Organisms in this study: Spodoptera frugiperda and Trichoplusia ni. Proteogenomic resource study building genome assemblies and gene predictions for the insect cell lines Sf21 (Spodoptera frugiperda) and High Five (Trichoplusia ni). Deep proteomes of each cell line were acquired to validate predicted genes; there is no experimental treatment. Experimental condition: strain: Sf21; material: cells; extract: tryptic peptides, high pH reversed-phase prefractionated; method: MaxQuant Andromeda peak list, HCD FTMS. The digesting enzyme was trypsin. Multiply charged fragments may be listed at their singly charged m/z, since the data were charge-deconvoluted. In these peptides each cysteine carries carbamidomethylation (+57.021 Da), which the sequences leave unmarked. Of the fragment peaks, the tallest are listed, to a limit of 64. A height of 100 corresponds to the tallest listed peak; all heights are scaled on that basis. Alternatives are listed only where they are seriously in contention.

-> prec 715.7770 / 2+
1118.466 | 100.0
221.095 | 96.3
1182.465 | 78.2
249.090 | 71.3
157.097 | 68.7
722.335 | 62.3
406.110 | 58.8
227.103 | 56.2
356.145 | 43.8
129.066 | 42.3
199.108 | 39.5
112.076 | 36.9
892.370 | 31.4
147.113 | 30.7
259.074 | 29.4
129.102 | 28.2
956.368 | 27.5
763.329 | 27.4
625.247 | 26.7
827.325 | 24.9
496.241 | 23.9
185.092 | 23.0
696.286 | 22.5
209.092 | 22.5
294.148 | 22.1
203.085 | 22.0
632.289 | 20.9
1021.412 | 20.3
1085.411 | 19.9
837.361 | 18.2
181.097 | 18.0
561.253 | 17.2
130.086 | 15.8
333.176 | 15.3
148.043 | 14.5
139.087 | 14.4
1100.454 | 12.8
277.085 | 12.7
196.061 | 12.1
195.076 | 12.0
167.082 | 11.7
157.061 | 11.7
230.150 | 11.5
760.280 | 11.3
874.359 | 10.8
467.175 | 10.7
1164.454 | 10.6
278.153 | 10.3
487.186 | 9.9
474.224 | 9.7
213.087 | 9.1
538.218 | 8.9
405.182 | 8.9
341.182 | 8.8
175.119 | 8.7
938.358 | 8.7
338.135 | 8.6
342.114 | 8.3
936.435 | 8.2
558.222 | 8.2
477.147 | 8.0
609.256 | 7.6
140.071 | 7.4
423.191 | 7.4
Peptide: M[Oxidation]TPEEMASDEM[Oxidation]K, firm, 99%
Modified residues: oxidation on M1 and oxidation on M11 | Elemental formula: C55H91N13O25S3 | Calculated monoisotopic mass: 1429.5411 Da | Precursor error: -1.2 ppm | Bonds covered: 10 of 11 | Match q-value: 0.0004 | Neutral mass: 1429.539 Da | Order not shown by the fragments: M1-T2
Peak assignments:
1118.466 | 100.0 y(10)-CH4SO
221.095 | 96.3 a(2)
1182.465 | 78.2 y(10)
249.090 | 71.3 b(2)
157.097 | 68.7 ?
722.335 | 62.3 ?
406.110 | 58.8 ?
227.103 | 56.2 ?
356.145 | 43.8 PEE internal
129.066 | 42.3 ?
199.108 | 39.5 ?
112.076 | 36.9 ?
892.370 | 31.4 y(8)-CH4SO
147.113 | 30.7 y(1)
259.074 | 29.4 ?
129.102 | 28.2 y(1)-H2O
956.368 | 27.5 y(8)
763.329 | 27.4 y(7)-CH4SO
625.247 | 26.7 y(5)
827.325 | 24.9 y(7)
496.241 | 23.9 ?
185.092 | 23.0 b(2)-CH4SO
696.286 | 22.5 y(6)
209.092 | 22.5 ?
294.148 | 22.1 y(2)
203.085 | 22.0 ?
632.289 | 20.9 y(6)-CH4SO
1021.412 | 20.3 y(9)-CH4SO
1085.411 | 19.9 y(9)
837.361 | 18.2 ?
181.097 | 18.0 ?
561.253 | 17.2 y(5)-CH4SO
130.086 | 15.8 y(1)-NH3
333.176 | 15.3 ?
148.043 | 14.5 ?
139.087 | 14.4 ?
1100.454 | 12.8 ?
277.085 | 12.7 ?
196.061 | 12.1 ?
195.076 | 12.0 ?
167.082 | 11.7 ?
157.061 | 11.7 ?
230.150 | 11.5 y(2)-CH4SO
760.280 | 11.3 ?
874.359 | 10.8 ?
467.175 | 10.7 ?
1164.454 | 10.6 y(10)-H2O
278.153 | 10.3 ?
487.186 | 9.9 PEEM internal
474.224 | 9.7 ?
213.087 | 9.1 ?
538.218 | 8.9 y(4)
405.182 | 8.9 y(3)-H2O
341.182 | 8.8 ?
175.119 | 8.7 ?
938.358 | 8.7 y(8)-H2O
338.135 | 8.6 PEE-H2O internal
342.114 | 8.3 ?
936.435 | 8.2 ?
558.222 | 8.2 PEEMA internal
477.147 | 8.0 ?
609.256 | 7.6 ?
140.071 | 7.4 ?
423.191 | 7.4 y(3)